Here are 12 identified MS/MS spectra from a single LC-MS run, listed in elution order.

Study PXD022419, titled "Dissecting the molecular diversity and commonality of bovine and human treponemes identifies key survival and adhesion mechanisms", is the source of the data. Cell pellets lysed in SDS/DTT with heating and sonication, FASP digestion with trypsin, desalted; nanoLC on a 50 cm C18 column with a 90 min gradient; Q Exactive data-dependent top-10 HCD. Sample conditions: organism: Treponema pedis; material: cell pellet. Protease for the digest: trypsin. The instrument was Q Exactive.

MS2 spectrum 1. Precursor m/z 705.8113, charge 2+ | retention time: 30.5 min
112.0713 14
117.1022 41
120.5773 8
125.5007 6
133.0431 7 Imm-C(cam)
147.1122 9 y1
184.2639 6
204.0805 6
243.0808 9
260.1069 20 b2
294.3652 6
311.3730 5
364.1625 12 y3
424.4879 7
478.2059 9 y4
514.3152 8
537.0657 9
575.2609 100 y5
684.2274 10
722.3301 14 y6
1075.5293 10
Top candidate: VC(+57.02)TDAAAFPNC(+57.02)GK - 0.99
Monoisotopic mass: 1409.6068 Da
Bonds covered: 6 of 12
Observed mass: 1409.608 Da
Order taken from the database: V1-C2, T3-A7, C11-G12

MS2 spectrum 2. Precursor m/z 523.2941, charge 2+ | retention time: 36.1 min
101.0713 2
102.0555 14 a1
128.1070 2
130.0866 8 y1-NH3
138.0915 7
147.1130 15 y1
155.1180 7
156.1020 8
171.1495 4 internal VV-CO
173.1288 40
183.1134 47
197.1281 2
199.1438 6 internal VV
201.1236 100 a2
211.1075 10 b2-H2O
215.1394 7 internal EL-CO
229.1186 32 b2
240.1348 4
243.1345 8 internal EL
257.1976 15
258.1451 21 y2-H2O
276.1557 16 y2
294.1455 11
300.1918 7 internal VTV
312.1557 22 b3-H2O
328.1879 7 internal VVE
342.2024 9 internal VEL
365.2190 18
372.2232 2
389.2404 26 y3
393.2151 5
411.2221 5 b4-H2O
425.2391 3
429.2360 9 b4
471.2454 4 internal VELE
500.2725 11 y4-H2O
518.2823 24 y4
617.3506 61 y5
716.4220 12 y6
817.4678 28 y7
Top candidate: EVTVVELEK - 0.99
Monoisotopic mass: 1044.5703 Da
Bonds covered: 7 of 8
Observed mass: 1044.574 Da
Order taken from the database: E1-V2

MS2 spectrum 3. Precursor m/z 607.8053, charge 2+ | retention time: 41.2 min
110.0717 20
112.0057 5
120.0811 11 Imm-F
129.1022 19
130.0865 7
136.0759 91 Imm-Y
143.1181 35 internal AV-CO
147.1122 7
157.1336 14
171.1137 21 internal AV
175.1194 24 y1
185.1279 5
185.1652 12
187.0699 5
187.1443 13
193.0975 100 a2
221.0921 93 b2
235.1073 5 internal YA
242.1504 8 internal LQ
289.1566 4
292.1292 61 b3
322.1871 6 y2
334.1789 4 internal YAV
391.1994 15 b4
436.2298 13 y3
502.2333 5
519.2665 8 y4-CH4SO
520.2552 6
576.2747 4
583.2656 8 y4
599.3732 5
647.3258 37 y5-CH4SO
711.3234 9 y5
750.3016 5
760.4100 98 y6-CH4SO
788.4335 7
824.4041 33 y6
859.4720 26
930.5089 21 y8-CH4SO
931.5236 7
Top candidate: GYAVLQM(+15.99)NFR - 0.99
Monoisotopic mass: 1213.5914 Da
Bonds covered: 8 of 9
Observed mass: 1213.596 Da
Order taken from the database: G1-Y2

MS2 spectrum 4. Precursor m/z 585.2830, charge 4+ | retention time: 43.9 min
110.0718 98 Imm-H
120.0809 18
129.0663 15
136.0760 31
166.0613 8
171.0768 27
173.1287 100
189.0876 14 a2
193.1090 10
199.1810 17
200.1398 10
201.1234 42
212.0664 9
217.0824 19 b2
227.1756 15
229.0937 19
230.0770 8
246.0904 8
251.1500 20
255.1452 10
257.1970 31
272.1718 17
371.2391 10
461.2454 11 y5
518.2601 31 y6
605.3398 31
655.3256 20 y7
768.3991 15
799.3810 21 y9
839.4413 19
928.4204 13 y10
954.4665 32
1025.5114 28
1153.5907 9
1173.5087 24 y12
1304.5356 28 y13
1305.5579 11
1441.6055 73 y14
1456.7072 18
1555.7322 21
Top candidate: TDNNILILHMNMESGHGGATGR - 0.90
Monoisotopic mass: 2337.0954 Da
Bonds covered: 9 of 21
Observed mass: 2337.103 Da
Order taken from the database: T1-D2, N3-L8, N11-M12, S14-G15, G18-R22
Likely also present: SLVTSDKADAYSFVPR [z=3] - 201.1234 b2, 272.1718 y2, 371.2391 y3, 605.3398 y5, 768.3991 y6, 839.4413 y7, 954.4665 y8, 1153.5907 y10, 1456.7072 y13

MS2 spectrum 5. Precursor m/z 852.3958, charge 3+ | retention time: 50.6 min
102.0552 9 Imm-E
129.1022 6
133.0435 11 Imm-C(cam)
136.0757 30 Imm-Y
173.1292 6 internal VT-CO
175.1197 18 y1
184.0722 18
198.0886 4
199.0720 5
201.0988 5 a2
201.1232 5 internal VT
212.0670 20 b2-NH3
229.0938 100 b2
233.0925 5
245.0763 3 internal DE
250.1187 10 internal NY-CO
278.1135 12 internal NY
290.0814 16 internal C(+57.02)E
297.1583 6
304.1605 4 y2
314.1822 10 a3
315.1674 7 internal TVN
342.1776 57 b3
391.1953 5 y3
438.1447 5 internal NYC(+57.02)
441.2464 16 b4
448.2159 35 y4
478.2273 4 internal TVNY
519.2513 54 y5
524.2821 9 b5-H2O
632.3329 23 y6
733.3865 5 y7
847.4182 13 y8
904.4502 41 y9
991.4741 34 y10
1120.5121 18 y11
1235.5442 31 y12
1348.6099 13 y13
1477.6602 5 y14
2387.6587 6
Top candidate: NNIVTVNYC(+57.02)ELDESGNTIAGSER - 0.99
Monoisotopic mass: 2554.1606 Da
Bonds covered: 17 of 22
Observed mass: 2554.166 Da
Order taken from the database: T5-C9

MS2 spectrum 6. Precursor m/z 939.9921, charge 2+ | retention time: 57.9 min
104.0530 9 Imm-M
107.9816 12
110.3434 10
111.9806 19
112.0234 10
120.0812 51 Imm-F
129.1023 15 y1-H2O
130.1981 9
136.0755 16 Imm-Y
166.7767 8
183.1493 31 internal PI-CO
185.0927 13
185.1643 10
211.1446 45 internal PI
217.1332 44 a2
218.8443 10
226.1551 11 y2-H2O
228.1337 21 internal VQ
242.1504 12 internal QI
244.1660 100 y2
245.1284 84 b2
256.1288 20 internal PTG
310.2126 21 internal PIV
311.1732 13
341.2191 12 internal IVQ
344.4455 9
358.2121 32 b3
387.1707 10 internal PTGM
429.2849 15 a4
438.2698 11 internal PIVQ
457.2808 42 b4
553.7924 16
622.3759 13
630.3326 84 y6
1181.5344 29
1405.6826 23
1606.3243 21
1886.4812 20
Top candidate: FPIVQIYGETTPTGMPK - 0.90
Monoisotopic mass: 1877.9597 Da
Bonds covered: 5 of 16
Observed mass: 1877.970 Da
Order taken from the database: F1-P2, Q5-T11, P12-M15, P16-K17

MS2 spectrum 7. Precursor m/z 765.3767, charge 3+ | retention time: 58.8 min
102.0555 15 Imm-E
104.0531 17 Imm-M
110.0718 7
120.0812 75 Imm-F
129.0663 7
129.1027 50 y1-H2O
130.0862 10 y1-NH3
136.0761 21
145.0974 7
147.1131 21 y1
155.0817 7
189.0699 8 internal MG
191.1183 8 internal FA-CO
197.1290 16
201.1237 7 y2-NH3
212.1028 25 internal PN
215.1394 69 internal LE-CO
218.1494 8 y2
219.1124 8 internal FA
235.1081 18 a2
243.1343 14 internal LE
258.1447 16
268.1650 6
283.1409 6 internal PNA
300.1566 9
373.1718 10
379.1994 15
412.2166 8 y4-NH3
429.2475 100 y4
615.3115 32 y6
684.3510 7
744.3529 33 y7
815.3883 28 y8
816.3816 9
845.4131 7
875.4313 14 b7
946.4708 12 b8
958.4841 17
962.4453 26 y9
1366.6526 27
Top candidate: DFKLEQNAVMGVFAEGEPNAK - 0.90
Monoisotopic mass: 2293.1049 Da
Bonds covered: 9 of 20
Observed mass: 2293.108 Da
Order taken from the database: D1-N7, V9-V12, G16-E17, P18-N19

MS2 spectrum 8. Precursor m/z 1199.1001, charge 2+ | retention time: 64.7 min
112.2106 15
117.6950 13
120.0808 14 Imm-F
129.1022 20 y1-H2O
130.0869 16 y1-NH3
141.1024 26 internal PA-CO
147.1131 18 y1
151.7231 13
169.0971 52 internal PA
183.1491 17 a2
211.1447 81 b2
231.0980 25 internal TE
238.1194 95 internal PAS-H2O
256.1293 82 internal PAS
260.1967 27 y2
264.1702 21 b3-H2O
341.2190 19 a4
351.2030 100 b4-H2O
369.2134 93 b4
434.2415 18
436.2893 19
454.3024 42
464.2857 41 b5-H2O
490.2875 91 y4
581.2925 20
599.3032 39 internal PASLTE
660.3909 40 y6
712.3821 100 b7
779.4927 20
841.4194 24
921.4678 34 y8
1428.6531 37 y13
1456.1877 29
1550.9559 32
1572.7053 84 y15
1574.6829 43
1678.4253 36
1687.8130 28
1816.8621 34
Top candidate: LPASLTEIGSSAFSDC(+57.02)TGLTELK - 0.90
Monoisotopic mass: 2396.1781 Da
Bonds covered: 10 of 22
Observed mass: 2396.186 Da
Order taken from the database: L1-P2, A3-S4, L5-E7, G9-S10, S11-D15, C16-T17, G18-L19, T20-E21

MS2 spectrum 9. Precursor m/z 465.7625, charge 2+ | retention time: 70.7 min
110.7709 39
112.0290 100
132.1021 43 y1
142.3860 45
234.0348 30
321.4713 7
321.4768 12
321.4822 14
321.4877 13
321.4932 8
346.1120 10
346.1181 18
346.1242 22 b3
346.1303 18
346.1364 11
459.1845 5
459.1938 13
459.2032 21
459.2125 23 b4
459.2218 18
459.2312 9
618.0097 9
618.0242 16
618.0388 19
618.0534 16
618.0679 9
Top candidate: TDEILNIL - 0.90
Monoisotopic mass: 929.5070 Da
Bonds covered: 3 of 7
Observed mass: 929.510 Da
Order taken from the database: T1-E3, L5-I7

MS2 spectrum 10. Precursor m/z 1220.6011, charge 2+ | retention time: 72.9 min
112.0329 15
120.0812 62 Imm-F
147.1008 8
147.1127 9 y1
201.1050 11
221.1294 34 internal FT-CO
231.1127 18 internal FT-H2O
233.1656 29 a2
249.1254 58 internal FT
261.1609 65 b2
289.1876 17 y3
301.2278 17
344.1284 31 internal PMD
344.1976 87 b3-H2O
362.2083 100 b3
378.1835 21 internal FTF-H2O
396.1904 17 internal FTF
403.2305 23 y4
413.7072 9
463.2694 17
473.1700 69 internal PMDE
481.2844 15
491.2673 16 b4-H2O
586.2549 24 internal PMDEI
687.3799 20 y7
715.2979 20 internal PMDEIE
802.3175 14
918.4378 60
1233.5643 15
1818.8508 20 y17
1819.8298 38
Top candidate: LFTFLPMDEIESVC(+57.02)AGNINAAK - 0.90
Monoisotopic mass: 2439.1814 Da
Bonds covered: 7 of 21
Observed mass: 2439.188 Da
Order taken from the database: L1-F2, F4-L5, P6-A15, G16-I18

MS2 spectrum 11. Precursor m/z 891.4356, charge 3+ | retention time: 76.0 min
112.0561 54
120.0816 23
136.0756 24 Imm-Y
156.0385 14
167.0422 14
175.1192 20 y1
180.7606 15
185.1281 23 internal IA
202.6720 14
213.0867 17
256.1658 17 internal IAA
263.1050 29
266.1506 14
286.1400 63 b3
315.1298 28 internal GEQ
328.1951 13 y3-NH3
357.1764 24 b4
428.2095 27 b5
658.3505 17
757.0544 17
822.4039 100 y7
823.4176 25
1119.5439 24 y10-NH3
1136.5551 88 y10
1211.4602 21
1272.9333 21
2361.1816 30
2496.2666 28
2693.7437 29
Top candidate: GDIAALYTDGMVETVNSLGEQYGIR - 0.90
Monoisotopic mass: 2671.2799 Da
Bonds covered: 6 of 24
Observed mass: 2671.285 Da
Order taken from the database: G1-I3, L6-V15, N16-L18, G19-I24

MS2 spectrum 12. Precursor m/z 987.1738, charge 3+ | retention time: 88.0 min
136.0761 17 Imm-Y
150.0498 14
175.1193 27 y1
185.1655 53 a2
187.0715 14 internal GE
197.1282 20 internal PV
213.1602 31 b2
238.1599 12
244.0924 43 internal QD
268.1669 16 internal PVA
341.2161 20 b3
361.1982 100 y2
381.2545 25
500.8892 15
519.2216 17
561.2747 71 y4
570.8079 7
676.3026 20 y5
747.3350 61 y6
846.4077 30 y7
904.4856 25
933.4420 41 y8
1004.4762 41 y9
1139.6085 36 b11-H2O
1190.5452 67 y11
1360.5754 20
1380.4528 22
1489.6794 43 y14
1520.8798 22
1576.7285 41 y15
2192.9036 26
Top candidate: VIQDPVAIYSALLSGEIDAASVADAEWR - 0.90
Monoisotopic mass: 2958.4975 Da
Bonds covered: 13 of 27
Observed mass: 2958.500 Da
Order taken from the database: V1-I2, D4-L13, G15-I17, D18-A19, A25-E26